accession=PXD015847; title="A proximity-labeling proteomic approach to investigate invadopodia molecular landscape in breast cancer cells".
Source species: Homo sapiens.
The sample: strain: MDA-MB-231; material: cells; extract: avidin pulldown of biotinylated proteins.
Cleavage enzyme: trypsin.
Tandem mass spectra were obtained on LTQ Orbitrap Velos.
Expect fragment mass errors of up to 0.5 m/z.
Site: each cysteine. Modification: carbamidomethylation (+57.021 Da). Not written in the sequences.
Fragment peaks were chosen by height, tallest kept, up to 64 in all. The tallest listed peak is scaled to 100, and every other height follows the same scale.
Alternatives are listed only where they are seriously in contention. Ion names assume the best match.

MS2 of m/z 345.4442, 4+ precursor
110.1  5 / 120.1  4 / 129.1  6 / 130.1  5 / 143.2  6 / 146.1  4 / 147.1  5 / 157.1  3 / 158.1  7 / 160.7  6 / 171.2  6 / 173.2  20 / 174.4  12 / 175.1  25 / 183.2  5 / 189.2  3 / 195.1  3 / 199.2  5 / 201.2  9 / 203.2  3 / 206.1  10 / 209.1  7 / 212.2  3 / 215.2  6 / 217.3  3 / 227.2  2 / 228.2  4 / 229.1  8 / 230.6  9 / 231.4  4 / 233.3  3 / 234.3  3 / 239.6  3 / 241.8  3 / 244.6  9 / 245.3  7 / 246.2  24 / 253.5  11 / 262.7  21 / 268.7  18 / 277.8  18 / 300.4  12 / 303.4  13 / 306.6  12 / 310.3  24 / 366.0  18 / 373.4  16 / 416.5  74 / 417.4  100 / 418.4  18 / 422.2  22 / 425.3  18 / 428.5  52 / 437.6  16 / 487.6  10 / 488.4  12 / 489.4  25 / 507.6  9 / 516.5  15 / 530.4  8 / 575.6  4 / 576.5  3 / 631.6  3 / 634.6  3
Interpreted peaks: y1+ +R = 175.1, y2+ +K = 303.4, y3+ +N = 417.4, y4+ +I = 530.4, y5+ +T = 631.6, y6++ +N = 373.4, y7++ +Q = 437.6, y9++ +GT = 516.5, b6+ = 634.6, b8++ +NT = 425.3, b7-H2O++ = 366.0, b8-H2O++ = 416.5, imm(H) = 110.1, y3+ M+1 = 418.4
Best match: PLHGTQNTINKR - 99%
Mods: none
Share of listed intensity explained: 41%
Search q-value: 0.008
Species: Gallus gallus
Measured neutral mass: 1377.748 Da
Specificity: one end was not made by the enzyme